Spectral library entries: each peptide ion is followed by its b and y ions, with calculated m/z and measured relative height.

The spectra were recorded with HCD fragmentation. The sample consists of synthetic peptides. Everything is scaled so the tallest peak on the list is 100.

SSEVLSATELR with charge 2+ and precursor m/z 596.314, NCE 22
175.071/8.33 (b2)
175.119/3.62 (y1)
288.203/6.21 (y2)
304.114/37.87 (b3)
338.685/0.30 (y6^2)
395.227/2.12 (y7^2)
403.182/49.07 (b4)
417.246/6.93 (y3)
444.761/1.34 (y8^2)
509.282/8.81 (y9^2)
516.266/29.74 (b5)
518.293/21.56 (y4)
552.798/1.49 (y10^2)
589.330/29.96 (y5)
603.298/8.11 (b6)
674.336/3.08 (b7)
676.362/100.00 (y6)
775.383/1.79 (b8)
789.446/79.54 (y7)
888.515/22.64 (y8)
904.426/0.90 (b9)
1017.557/6.17 (y9)

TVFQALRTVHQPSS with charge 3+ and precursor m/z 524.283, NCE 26
106.050/1.41 (y1)
193.082/0.99 (y2)
201.123/17.64 (b2)
290.135/12.50 (y3)
348.192/0.92 (b3)
418.193/1.99 (y4)
456.238/0.41 (y8^2)
459.264/0.15 (b8^2)
476.250/0.21 (b4)
512.780/0.83 (y9^2)
548.299/3.69 (y10^2)
555.252/1.06 (y5)
577.327/0.88 (b10^2)
612.328/7.45 (y11^2)
641.357/2.07 (b11^2)
654.321/0.30 (y6)
685.862/100.00 (y12^2)
733.399/1.88 (b13^2)
735.397/3.94 (y13^2)
755.368/0.38 (y7)
816.473/1.04 (b7)
911.469/0.33 (y8)
1016.589/0.41 (b9)
1095.591/0.45 (y10)

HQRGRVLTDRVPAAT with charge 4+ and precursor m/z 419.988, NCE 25
120.066/18.38 (y1)
191.103/2.38 (y2)
211.617/0.09 (b3^2)
316.854/0.09 (b8^3)
318.178/0.59 (b5^2)
359.193/0.19 (y4)
367.712/0.11 (b6^2)
407.230/1.87 (b10^3)
440.253/2.51 (b11^3)
472.604/1.28 (b12^3)
496.283/52.93 (b13^3)
513.962/0.93 (y14^3)
519.962/100.00 (b14^3)
532.291/1.43 (b9^2)
610.342/0.19 (b10^2)
743.921/0.47 (b13^2)

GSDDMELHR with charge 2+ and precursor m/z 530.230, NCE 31
145.061/31.23 (b2)
175.119/67.77 (y1)
312.178/45.21 (y2)
343.176/24.08 (y5^2)
375.115/26.93 (b4)
400.690/19.14 (y6^2)
425.262/62.06 (y3)
458.203/33.91 (y7^2)
501.719/32.93 (y8^2)
554.305/100.00 (y4)
685.345/57.08 (y5)
800.372/50.73 (y6)
915.399/78.27 (y7)

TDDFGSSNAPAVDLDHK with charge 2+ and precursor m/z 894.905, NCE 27
147.113/1.85 (y1)
217.082/3.94 (b2)
284.172/12.94 (y2)
332.109/21.39 (b3)
399.199/5.70 (y3)
479.177/4.06 (b4)
512.283/9.65 (y4)
536.199/4.62 (b5)
583.794/1.30 (y11^2)
623.231/3.48 (b6)
627.310/17.46 (y5)
655.820/6.12 (y13^2)
710.263/2.00 (b7)
726.378/5.00 (y6)
729.355/11.76 (y14^2)
786.868/11.29 (y15^2)
797.415/3.57 (y7)
821.853/1.34 (b16^2)
824.306/3.56 (b8)
844.382/2.10 (y16^2)
894.468/100.00 (y8)
965.505/16.22 (y9)
1063.433/0.91 (b11)
1079.548/11.91 (y10)
1162.501/2.85 (b12)
1166.580/15.36 (y11)
1253.612/9.17 (y12)
1277.528/1.62 (b13)
1310.634/18.99 (y13)
1457.702/2.23 (y14)
1505.639/1.30 (b15)
1572.729/0.77 (y15)

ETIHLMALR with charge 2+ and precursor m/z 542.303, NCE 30
175.119/14.16 (y1)
231.098/11.45 (b2)
288.203/4.69 (y2)
359.240/16.22 (y3)
370.715/100.00 (y6^2)
427.257/24.57 (y7^2)
477.781/13.95 (y8^2)
481.241/15.42 (b4)
490.281/59.86 (y4)
594.325/8.64 (b5)
603.365/86.96 (y5)
725.365/2.74 (b6)
740.424/64.99 (y6)
796.402/4.48 (b7)
853.508/14.87 (y7)

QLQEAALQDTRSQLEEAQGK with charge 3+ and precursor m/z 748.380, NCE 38
147.113/25.46 (y1)
202.119/19.57 (y4^2)
204.134/100.00 (y2)
242.150/55.32 (b2)
332.193/35.99 (y3)
370.208/2.16 (b3)
403.230/48.39 (y4)
495.249/3.82 (y9^2)
499.251/1.28 (b4)
532.273/23.88 (y5)
573.299/6.73 (y10^2)
661.315/12.52 (y6)
774.399/6.52 (y7)
902.458/1.99 (y8)
989.490/4.25 (y9)
1145.591/7.46 (y10)
1341.676/4.68 (b12)

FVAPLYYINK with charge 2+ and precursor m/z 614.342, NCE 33
147.113/7.99 (y1)
247.144/100.00 (b2)
261.156/18.92 (y2)
318.181/12.96 (b3)
374.240/3.12 (y3)
407.229/0.48 (y6^2)
415.234/0.47 (b4)
455.755/46.85 (y7^2)
491.274/7.34 (y8^2)
528.318/0.42 (b5)
691.381/0.60 (b6)
700.366/34.57 (y5)
813.451/19.08 (y6)
854.445/8.93 (b7)
910.503/49.71 (y7)
967.529/16.97 (b8)
981.540/38.79 (y8)
1080.609/2.70 (y9)

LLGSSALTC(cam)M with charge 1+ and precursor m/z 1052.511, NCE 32
227.175/39.06 (b2)
284.197/19.29 (b3)
310.089/100.00 (y2)
371.229/7.38 (b4)
411.137/48.71 (y3)
458.261/6.07 (b5)
524.221/8.83 (y4)
529.298/73.88 (b6)
595.258/5.39 (y5)
642.382/16.98 (b7)
743.430/8.67 (b8)

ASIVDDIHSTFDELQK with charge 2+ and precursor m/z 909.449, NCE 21
147.113/20.09 (y1)
272.160/27.47 (b3)
275.171/29.25 (y2)
371.229/20.59 (b4)
388.255/22.97 (y3)
486.256/15.92 (b5)
517.298/66.16 (y4)
552.770/7.64 (y9^2)
601.283/31.84 (b6)
609.312/12.28 (y10^2)
632.325/16.53 (y5)
666.825/15.59 (y11^2)
714.367/21.29 (b7)
715.825/14.38 (b13^2)
724.339/30.03 (y12^2)
772.367/7.98 (b14^2)
773.873/65.23 (y13^2)
779.393/12.13 (y6)
830.415/31.52 (y14^2)
836.397/16.88 (b15^2)
851.426/67.43 (b8)
873.931/6.21 (y15^2)
880.441/28.39 (y7)
938.458/22.66 (b9)
967.473/85.84 (y8)
1039.505/11.58 (b10)
1104.532/100.00 (y9)
1186.574/7.22 (b11)
1217.616/26.51 (y10)
1301.601/49.41 (b12)
1332.643/18.47 (y11)
1430.643/23.21 (b13)
1447.670/28.03 (y12)
1543.728/23.79 (b14)
1546.738/11.87 (y13)
1671.786/14.60 (b15)